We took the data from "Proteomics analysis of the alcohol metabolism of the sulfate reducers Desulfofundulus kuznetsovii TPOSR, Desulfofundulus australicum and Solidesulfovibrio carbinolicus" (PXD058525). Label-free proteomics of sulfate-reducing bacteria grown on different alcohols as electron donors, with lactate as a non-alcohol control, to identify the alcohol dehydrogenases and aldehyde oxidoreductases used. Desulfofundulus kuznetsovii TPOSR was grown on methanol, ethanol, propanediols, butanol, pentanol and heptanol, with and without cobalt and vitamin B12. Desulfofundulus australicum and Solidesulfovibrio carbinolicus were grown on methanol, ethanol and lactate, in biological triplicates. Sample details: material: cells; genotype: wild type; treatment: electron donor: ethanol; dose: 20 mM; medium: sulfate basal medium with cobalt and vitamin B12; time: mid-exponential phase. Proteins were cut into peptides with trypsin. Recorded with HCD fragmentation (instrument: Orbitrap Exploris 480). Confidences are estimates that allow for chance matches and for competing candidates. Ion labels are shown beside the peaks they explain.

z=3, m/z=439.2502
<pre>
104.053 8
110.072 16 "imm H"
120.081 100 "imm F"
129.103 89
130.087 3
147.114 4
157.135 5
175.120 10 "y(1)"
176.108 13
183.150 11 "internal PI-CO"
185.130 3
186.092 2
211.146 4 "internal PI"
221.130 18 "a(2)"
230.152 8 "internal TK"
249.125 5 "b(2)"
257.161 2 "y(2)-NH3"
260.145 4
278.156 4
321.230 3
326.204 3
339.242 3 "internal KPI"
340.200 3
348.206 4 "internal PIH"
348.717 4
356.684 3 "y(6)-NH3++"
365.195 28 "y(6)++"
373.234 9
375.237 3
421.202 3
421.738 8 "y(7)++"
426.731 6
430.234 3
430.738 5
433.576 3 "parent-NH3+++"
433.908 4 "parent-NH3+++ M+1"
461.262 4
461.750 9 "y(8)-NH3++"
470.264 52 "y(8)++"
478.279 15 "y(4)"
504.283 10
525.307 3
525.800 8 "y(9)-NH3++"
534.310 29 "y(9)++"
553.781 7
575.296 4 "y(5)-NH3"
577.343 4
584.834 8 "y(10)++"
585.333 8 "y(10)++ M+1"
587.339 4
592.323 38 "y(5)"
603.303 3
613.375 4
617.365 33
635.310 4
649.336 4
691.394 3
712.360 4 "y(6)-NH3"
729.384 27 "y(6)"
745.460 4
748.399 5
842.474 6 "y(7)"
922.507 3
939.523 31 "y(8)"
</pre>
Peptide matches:
1) FTKPIHNGFVR (confidence 99%)
Modifications: none; Calculated mass: 1314.7197 Da; Share of listed intensity explained: 63%; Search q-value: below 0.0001; Precursor neutral mass: 1314.729 Da